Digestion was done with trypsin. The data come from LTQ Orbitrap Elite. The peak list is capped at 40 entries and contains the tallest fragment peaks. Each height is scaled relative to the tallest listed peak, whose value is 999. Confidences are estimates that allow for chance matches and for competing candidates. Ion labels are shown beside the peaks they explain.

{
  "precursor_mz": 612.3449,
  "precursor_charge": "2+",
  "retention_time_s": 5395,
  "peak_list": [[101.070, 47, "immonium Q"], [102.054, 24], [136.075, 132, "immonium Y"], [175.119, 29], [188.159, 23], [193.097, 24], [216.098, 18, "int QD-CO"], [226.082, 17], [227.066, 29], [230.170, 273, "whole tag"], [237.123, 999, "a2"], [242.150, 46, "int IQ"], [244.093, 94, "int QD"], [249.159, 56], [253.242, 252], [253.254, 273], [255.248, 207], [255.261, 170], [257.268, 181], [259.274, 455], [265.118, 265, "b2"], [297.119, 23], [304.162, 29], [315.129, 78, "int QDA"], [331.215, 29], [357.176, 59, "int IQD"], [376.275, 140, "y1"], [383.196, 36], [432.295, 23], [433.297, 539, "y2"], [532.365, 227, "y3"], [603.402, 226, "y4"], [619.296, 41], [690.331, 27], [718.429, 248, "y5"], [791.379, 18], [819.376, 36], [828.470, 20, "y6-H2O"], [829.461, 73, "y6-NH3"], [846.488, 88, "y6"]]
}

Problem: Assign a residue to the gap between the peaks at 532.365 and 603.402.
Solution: A residue mass of 71.037, that of alanine (A), matches the observed gap of 71.037.

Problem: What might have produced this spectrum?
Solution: TYIQDAVGK[+229.1629], 99%

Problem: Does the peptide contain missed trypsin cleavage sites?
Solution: It has none.

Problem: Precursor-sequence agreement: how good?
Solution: The calculated value is m/z 612.3453, and the resulting error is -0.6 ppm.

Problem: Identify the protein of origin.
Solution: Uncharacterized protein (MGAL_10B055462, A0A8B6GZE3), residues 287 to 295.

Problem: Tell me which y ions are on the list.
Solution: y1, y2, y3, y4, y5 and y6.